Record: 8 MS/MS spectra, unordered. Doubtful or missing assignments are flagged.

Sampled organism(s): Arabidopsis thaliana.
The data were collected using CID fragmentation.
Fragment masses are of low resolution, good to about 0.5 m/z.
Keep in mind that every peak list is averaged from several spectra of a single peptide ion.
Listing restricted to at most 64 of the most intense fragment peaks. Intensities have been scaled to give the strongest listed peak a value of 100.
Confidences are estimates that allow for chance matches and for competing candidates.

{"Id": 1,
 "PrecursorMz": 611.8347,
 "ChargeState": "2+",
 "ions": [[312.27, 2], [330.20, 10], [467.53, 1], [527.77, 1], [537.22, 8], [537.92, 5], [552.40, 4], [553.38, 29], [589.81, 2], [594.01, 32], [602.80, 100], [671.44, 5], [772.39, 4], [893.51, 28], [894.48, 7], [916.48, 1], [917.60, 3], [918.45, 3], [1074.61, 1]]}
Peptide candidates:
  [iTRAQ8plex]-FTPENPTL [0.90]
Molecular formula: C49[13C]7H87N12[15N]O17 | Bonds covered: 2 of 7
Labelled peaks: y3+ +PTL 330.20, b2+ +[iTRAQ8plex]-FT 553.38, b5+ +PEN 893.51, y3-H2O+ 312.27, b7-NH3+ 1074.61, precursor-H2O++ 602.80, b5+ isotope 894.48

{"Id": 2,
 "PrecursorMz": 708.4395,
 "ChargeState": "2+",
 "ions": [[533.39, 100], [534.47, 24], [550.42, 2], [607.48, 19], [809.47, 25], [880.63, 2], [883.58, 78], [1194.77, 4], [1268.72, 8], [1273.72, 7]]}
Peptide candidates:
  [iTRAQ8plex]-IDLYVGK[iTRAQ8plex] [0.90]
Molecular formula: C52[13C]14H110N14[15N]2O17 | Bonds covered: 2 of 6
Labelled peaks: y3+ +VGK[iTRAQ8plex] 607.48, y5+ +LY 883.58, b2+ +[iTRAQ8plex]-ID 533.39, b4+ +LY 809.47, a5+ 880.63, b2+ isotope 534.47

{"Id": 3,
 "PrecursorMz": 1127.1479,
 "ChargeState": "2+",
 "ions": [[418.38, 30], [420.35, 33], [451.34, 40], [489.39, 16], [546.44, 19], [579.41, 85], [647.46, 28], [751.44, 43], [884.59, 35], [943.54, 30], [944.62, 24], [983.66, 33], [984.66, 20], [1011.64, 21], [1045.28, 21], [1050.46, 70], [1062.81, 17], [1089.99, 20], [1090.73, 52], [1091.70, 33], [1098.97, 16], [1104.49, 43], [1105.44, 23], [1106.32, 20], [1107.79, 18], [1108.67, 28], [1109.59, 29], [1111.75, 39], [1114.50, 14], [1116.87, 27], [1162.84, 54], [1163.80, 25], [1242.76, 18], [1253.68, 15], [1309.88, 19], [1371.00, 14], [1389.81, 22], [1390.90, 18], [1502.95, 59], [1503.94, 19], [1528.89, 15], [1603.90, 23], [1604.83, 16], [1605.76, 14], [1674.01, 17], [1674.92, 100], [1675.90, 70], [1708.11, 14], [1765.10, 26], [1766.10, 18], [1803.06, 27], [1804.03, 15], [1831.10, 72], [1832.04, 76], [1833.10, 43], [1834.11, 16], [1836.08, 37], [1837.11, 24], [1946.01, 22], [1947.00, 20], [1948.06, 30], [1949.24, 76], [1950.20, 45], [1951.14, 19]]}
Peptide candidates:
  [iTRAQ8plex]-LAGPQLVQMFIGDGAK[iTRAQ8plex] [0.99]
Molecular formula: C88[13C]14H169N25[15N]2O27S | Bonds covered: 11 of 15
Labelled peaks: y1+ +K[iTRAQ8plex] 451.34, y3+ +GA 579.41, y5+ +GD 751.44, y7+ +FI 1011.64, y13+ 1708.11, y14+ +G 1765.10, y15+ +A 1836.08, b1+ +[iTRAQ8plex]-L 418.38, b2+ +A 489.39, b3+ +G 546.44, b6+ +PQL 884.59, b7+ +V 983.66, b8+ +Q 1111.75, b9+ +M 1242.76, b10+ +F 1389.81, b11+ +I 1502.95, b13+ +GD 1674.92, b15+ +GA 1803.06, y9-NH3+ 1253.68, b7+ isotope 984.66, b10+ isotope 1390.90, b11+ isotope 1503.94, b13+ isotope 1675.90, y14+ isotope 1766.10, b15+ isotope 1804.03, y15+ isotope 1837.11

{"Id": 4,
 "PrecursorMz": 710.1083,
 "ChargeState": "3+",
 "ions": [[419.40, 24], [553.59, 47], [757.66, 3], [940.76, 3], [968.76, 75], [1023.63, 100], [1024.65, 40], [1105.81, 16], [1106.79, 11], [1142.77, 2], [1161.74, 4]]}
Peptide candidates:
  [iTRAQ8plex]-NPILLLHPLGGFTK[iTRAQ8plex] [0.60]
  other [0.40]
Labelled peaks: y7+ 1023.63, b1+ +[iTRAQ8plex]-N 419.40, b6+ 968.76, b7+ +H 1105.81, b7++ 553.59, y8-H2O+ 1142.77, a6+ 940.76, y7+ isotope 1024.65, b7+ isotope 1106.79

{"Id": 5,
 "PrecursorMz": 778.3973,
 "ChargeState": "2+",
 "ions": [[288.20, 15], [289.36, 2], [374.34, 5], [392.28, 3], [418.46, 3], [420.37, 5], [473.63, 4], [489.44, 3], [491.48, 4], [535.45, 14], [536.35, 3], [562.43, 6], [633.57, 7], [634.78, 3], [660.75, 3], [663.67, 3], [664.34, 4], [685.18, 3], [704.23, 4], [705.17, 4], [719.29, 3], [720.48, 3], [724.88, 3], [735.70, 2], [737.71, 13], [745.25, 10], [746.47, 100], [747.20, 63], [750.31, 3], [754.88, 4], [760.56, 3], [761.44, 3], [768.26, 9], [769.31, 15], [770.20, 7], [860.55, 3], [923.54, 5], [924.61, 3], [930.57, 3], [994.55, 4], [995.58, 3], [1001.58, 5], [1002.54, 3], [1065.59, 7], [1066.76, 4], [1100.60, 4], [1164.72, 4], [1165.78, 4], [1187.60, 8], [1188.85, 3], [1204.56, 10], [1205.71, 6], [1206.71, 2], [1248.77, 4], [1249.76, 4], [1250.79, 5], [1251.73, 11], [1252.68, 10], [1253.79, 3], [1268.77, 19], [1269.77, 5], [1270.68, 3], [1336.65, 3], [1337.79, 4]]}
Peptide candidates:
  [iTRAQ8plex]-SVAAGM[Oxidation]NAMDLR [0.85]
  [iTRAQ8plex]-SVAAGMNAM[Oxidation]DLR [0.15]
Molecular formula: C56[13C]7H110N19[15N]O21S2 | Bonds covered: 5 of 11
Labelled peaks, taking the likeliest candidate: y2+ +LR 288.20, y8+ 923.54, y9+ +A 994.55, y10+ +A 1065.59, y11+ +V 1164.72, b1+ +[iTRAQ8plex]-S 392.28, b2+ +V 491.48, b3+ +A 562.43, b4+ +A 633.57, b10+ 1268.77, b10-NH3+ 1251.73, precursor-H2O++ 769.31, y8+ isotope 924.61, y9+ isotope 995.58, y10+ isotope 1066.76, b10-NH3+ isotope 1252.68, b10+ isotope 1269.77

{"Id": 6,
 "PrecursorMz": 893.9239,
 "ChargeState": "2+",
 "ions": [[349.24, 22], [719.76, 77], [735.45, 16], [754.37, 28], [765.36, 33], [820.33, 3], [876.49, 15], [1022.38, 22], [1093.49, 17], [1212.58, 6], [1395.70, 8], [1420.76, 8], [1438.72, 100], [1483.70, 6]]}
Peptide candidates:
  [iTRAQ8plex]-SC[Carbamidomethyl]AAAGTEC[Carbamidomethyl]LISGW [0.90]
Molecular formula: C68[13C]7H119N20[15N]O25S2 | Bonds covered: 6 of 13
Labelled peaks: y3+ +SGW 349.24, y6+ +C[Carbamidomethyl]LI 735.45, y9+ +GTE 1022.38, y10+ +A 1093.49, y13+ +C[Carbamidomethyl]AA 1395.70, b5+ 765.36, b9+ 1212.58, b11+ +LI 1438.72, b11-H2O+ 1420.76

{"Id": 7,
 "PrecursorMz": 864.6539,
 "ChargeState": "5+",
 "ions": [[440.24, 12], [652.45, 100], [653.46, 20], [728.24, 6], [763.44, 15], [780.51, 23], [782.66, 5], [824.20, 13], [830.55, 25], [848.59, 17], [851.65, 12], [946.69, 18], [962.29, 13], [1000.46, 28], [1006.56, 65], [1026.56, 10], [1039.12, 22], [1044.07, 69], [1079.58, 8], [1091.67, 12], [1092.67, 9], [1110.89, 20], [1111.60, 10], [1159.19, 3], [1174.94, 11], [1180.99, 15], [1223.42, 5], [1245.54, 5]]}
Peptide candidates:
  [iTRAQ8plex]-AYIPVDQVINGEEVDQWVEILDNDRNPIQGGSK[iTRAQ8plex] [0.60]
  other [0.40]
Labelled peaks: y5+ 780.51, y24+++ 1006.56, y25+++ +I 1044.07, y30+++ 1223.42, b5+ 848.59, b7+ +DQ 1091.67, b18++ 1180.99, b19++ +E 1245.54, y5-NH3+ 763.44, b5-H2O+ 830.55, y4+ or b3+ 652.45, b7+ isotope 1092.67

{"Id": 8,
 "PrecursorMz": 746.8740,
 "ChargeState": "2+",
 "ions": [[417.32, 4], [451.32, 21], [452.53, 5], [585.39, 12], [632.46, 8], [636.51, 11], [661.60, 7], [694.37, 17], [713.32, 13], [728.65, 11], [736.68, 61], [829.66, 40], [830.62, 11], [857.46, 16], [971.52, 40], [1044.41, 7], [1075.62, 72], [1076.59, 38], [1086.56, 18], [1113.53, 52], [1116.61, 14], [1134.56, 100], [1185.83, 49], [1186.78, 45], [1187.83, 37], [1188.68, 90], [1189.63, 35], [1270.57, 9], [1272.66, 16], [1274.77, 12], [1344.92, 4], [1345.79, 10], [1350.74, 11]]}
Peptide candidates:
  [iTRAQ8plex]-IMSYYGDSPR [0.90]
Molecular formula: C59[13C]7H101N16[15N]O20S | Bonds covered: 4 of 9
Labelled peaks: y6+ 694.37, y7+ +Y 857.46, y9+ +MS 1075.62, b3+ +[iTRAQ8plex]-IMS 636.51, b7+ 1134.56, b7-H2O+ 1116.61, y9+ isotope 1076.59